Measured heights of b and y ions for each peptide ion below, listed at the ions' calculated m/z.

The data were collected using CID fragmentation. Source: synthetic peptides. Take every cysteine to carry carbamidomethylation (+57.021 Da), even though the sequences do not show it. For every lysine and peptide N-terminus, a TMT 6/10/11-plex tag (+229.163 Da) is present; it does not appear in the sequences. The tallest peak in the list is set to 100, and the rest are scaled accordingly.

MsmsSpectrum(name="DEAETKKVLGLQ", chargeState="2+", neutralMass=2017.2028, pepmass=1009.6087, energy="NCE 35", msms=[(345.197,6,"b1"),(474.240,8,"b2"),(545.277,5,"b3"),(622.429,6,"y7(2+)"),(672.953,8,"y8(2+)"),(674.319,10,"b4"),(737.474,2,"y9(2+)"),(745.445,48,"b7(2+)"),(772.992,11,"y10(2+)"),(775.367,3,"b5"),(794.979,78,"b8(2+)"),(837.514,45,"y11(2+)"),(851.521,58,"b9(2+)"),(880.032,100,"b10(2+)"),(886.592,11,"y6"),(936.574,69,"b11(2+)"),(1132.625,6,"b6"),(1243.850,4,"y7"),(1344.898,9,"y8"),(1473.940,3,"y9"),(1489.883,2,"b7"),(1544.978,7,"y10"),(1588.951,2,"b8"),(1674.020,4,"y11")])

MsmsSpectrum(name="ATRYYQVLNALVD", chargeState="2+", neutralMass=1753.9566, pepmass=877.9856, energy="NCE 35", msms=[(506.774,2,"b6(2+)"),(556.309,4,"b7(2+)"),(612.851,9,"b8(2+)"),(669.872,25,"b9(2+)"),(705.391,98,"b10(2+)"),(761.933,100,"b11(2+)"),(811.467,57,"b12(2+)"),(1012.541,3,"b6"),(1111.610,5,"b7"),(1224.694,6,"b8"),(1338.737,2,"b9"),(1409.774,3,"b10"),(1522.858,2,"b11")])

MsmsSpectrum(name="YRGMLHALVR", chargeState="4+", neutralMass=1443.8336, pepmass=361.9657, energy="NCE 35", msms=[(175.119,10,"y1"),(194.139,2,"y3(2+)"),(229.658,14,"y4(2+)"),(274.187,58,"y2"),(275.171,11,"b2(2+)"),(298.187,6,"y5(2+)"),(303.682,1,"b3(2+)"),(329.851,95,"b6(3+)"),(351.543,1,"y9(3+)"),(353.530,20,"b7(3+)"),(354.729,3,"y6(2+)"),(369.202,9,"b4(2+)"),(387.271,61,"y3"),(391.225,4,"b8(3+)"),(393.234,1,"b1"),(420.250,1,"y7(2+)"),(424.248,1,"b9(3+)"),(425.744,74,"b5(2+)"),(448.760,4,"y8(2+)"),(458.309,68,"y4"),(494.273,100,"b6(2+)"),(529.792,29,"b7(2+)"),(586.334,4,"b8(2+)"),(850.481,1,"b5")])

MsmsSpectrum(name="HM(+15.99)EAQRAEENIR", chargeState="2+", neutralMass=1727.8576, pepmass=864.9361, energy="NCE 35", msms=[(288.203,4,"y2"),(367.229,13,"b1"),(402.246,74,"y3"),(514.265,9,"b2"),(531.289,100,"y4"),(543.786,13,"y9(2+)"),(599.795,4,"b8(2+)"),(608.307,9,"y10(2+)"),(643.307,22,"b3"),(660.331,9,"y5"),(664.317,9,"b9(2+)"),(714.344,13,"b4"),(721.338,17,"b10(2+)"),(731.368,35,"y6"),(777.880,30,"b11(2+)"),(842.403,35,"b5"),(887.469,9,"y7"),(998.504,9,"b6"),(1069.541,13,"b7"),(1086.565,48,"y9"),(1198.584,57,"b8"),(1215.608,4,"y10"),(1327.626,43,"b9"),(1441.669,4,"b10"),(1554.753,17,"b11")])

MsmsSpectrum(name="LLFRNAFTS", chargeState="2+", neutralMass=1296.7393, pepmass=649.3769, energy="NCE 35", msms=[(207.098,4,"y2"),(343.254,28,"b1"),(354.166,2,"y3"),(380.258,18,"b4(2+)"),(437.279,22,"b5(2+)"),(456.338,24,"b2"),(472.798,19,"b6(2+)"),(478.253,1,"y8(2+)"),(539.246,1,"y5"),(546.332,69,"b7(2+)"),(596.856,100,"b8(2+)"),(603.407,19,"b3"),(695.347,7,"y6"),(759.508,6,"b4"),(842.416,22,"y7"),(873.551,2,"b5"),(944.588,7,"b6"),(955.500,48,"y8"),(1091.656,12,"b7")])

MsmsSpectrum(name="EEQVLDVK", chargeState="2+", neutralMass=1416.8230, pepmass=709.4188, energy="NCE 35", msms=[(359.213,10,"b1"),(376.276,20,"y1"),(475.344,100,"y2"),(488.255,27,"b2"),(530.316,2,"y7(2+)"),(590.371,25,"y3"),(616.314,27,"b3"),(703.455,8,"y4"),(715.382,8,"b4"),(802.524,12,"y5"),(828.466,12,"b5"),(930.582,21,"y6"),(943.493,97,"b6"),(1042.562,12,"b7"),(1059.625,9,"y7")])

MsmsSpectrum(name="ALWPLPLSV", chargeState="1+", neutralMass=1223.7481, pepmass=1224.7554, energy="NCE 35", msms=[(415.255,54,"y4"),(600.371,56,"b3"),(625.392,28,"y6"),(697.423,44,"b4"),(810.508,47,"b5"),(811.471,100,"y7"),(907.560,6,"b6"),(924.555,7,"y8"),(1020.644,69,"b7"),(1107.676,53,"b8")])

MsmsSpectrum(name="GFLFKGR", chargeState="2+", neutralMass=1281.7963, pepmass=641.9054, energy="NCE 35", msms=[(232.140,11,"y2"),(287.192,35,"b1"),(368.737,7,"y4(2+)"),(425.279,13,"y5(2+)"),(434.260,73,"b2"),(498.813,22,"y6(2+)"),(526.339,56,"b5(2+)"),(547.344,76,"b3"),(554.850,74,"b6(2+)"),(589.398,38,"y3"),(694.413,37,"b4"),(736.467,68,"y4"),(849.551,58,"y5"),(996.619,29,"y6"),(1051.670,17,"b5"),(1108.692,100,"b6")])

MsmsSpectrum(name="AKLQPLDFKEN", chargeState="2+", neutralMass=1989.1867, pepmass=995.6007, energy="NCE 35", msms=[(301.207,2,"b1"),(612.889,6,"b7(2+)"),(619.361,5,"y3"),(658.465,22,"b2"),(766.430,67,"y4"),(771.549,22,"b3"),(845.501,12,"y10(2+)"),(865.053,46,"b9(2+)"),(881.457,13,"y5"),(899.608,61,"b4"),(929.574,75,"b10(2+)"),(1091.593,39,"y7"),(1109.745,7,"b6"),(1219.652,3,"y8"),(1224.772,100,"b7"),(1332.736,9,"y9"),(1371.840,6,"b8"),(1689.994,2,"y10")])

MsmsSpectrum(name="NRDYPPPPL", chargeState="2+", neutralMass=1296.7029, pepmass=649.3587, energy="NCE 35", msms=[(229.155,9,"y2"),(326.207,23,"y3"),(344.213,2,"b1"),(389.706,2,"b4(2+)"),(423.260,31,"y4"),(438.232,17,"b5(2+)"),(477.756,7,"y8(2+)"),(486.759,84,"b6(2+)"),(500.314,3,"b2"),(520.313,29,"y5"),(535.285,100,"b7(2+)"),(583.811,40,"b8(2+)"),(615.341,48,"b3"),(683.376,18,"y6"),(778.405,30,"b4"),(875.457,12,"b5"),(954.504,2,"y8"),(972.510,10,"b6"),(1069.563,1,"b7")])